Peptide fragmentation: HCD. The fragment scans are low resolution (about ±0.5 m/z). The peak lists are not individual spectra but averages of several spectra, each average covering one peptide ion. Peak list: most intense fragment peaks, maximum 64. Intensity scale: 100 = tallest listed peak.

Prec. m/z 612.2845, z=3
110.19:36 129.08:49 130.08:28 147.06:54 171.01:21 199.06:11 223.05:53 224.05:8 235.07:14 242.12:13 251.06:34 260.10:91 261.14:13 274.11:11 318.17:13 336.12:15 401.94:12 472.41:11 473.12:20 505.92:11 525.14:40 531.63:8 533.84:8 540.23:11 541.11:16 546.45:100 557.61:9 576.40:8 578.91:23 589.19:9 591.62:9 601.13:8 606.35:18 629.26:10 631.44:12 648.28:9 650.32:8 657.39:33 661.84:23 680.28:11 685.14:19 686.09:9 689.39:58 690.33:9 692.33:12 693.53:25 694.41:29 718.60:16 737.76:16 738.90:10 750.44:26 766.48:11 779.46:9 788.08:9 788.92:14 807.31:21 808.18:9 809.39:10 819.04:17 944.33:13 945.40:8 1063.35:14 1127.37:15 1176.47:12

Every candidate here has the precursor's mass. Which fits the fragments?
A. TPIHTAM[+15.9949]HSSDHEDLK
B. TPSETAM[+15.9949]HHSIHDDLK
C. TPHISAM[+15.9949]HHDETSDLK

(C)

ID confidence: 99%
Peak annotations: [(110.19, "imm H"), (129.08, "y1-H2O"), (147.06, "y1"), (171.01, "a2"), (199.06, "b2"), (242.12, "y2-H2O"), (260.10, "y2"), (318.17, "b3-H2O"), (336.12, "b3"), (473.12, "y8 2+"), (505.92, "b9-H2O 2+"), (541.11, "y9 2+"), (546.45, "y14 3+"), (589.19, "b6-H2O"), (650.32, "y11 2+"), (692.33, "y6"), (750.44, "y13 2+"), (779.46, "b14-H2O 2+"), (807.31, "y7"), (808.18, "y7 isotope"), (819.04, "y14 2+"), (944.33, "y8"), (945.40, "y8 isotope")]